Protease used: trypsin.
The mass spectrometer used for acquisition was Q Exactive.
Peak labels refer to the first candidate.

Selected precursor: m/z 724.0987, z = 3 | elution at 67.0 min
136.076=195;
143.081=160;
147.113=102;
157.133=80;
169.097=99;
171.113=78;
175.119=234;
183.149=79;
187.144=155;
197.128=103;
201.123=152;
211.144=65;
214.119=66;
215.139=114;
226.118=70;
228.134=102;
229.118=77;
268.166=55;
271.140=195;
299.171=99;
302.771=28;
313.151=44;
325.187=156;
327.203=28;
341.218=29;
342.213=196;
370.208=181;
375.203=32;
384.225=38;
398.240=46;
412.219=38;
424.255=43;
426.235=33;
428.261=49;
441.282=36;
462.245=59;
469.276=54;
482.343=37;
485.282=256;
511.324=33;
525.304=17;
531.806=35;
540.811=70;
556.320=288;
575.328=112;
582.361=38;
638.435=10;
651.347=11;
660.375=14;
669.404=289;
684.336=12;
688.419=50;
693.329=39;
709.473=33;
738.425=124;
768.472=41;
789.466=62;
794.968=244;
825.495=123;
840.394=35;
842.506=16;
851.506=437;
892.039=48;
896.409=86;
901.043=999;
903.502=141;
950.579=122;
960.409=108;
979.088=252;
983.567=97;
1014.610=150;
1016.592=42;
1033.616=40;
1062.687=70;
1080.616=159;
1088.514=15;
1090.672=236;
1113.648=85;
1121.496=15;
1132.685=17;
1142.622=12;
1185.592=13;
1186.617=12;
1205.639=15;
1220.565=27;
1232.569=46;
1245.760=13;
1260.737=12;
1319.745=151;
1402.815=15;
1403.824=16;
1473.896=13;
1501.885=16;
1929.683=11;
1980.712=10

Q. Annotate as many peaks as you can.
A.
901.04: y19 2+
851.51: y18 2+
669.40: y7
556.32: y6
485.28: y5
979.09: y21 2+
794.97: y17 2+
1090.67: b12
175.12: y1
342.21: a5
271.14: b4
370.21: b5
143.08: b2
1080.62: y12
1319.75: y15
1014.61: y22 2+
738.43: y16 2+
825.50: y9
950.58: y20 2+
197.13: internal PV
228.13: internal AGV
299.17: internal AAGV
169.10: internal PA
983.57: y11
540.81: y12 2+
226.12: internal APG
214.12: b3
469.28: b6
428.26: y4
892.04: y19-H2O 2+
313.15: internal PGTG
768.47: y8
582.36: b7
412.22: internal PGTGV
482.34: internal VLLR
441.28: a6
531.81: y12-H2O 2+
341.22: internal GVIA
327.20: internal AGVV
525.30: internal PGTGVI
1403.82: b16 M+1
1501.89: b17
842.51: y18-H2O 2+
1402.82: b16
660.38: y15 2+
1473.90: a17

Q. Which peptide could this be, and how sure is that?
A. AAAGVVLLRPAAPGTGVIAGGPVR
ID confidence: 99%

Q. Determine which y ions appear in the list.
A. y1, y4, y5, y6, y7, y8, y9, y11, y12, y15, y16, y17, y18, y19, y20, y21 and y22.

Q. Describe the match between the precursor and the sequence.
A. The mass error is -0.2 ppm, as the calculated m/z is 724.0988.